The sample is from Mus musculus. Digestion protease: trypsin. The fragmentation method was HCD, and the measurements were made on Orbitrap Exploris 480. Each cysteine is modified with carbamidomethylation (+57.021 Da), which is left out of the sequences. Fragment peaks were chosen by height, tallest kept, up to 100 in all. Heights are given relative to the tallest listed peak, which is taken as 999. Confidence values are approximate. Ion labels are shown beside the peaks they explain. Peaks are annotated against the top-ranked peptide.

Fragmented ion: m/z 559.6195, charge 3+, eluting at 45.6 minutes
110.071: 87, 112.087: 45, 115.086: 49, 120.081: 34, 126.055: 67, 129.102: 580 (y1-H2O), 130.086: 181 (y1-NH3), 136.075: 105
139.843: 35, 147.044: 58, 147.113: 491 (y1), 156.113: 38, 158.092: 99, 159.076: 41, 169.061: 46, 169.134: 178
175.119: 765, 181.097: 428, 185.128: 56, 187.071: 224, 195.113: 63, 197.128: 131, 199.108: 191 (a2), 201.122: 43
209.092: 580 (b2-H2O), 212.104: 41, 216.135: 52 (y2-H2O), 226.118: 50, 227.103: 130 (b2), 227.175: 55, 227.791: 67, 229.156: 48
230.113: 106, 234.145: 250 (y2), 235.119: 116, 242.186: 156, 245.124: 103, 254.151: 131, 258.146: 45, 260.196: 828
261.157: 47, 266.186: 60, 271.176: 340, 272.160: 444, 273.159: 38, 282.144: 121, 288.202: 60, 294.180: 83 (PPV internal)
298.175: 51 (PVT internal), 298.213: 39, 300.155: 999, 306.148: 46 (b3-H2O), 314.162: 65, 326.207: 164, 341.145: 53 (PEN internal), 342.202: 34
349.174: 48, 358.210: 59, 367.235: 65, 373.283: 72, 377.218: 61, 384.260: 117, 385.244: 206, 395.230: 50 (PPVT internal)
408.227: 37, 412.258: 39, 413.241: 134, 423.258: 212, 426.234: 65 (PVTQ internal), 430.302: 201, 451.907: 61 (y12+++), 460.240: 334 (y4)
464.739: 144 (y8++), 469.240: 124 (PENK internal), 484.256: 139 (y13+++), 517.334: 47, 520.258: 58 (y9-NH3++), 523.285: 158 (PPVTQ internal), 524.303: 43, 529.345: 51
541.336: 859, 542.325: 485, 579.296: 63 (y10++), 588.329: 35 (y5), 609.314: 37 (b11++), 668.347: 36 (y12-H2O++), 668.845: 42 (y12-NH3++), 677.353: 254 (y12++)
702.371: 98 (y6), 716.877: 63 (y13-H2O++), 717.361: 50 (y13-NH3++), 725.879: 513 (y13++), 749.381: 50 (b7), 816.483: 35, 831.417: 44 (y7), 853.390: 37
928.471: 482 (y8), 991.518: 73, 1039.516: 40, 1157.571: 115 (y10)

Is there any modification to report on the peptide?
No, nothing to report.

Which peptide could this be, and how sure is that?
1. EPPPVTQPENKPESK: 0.99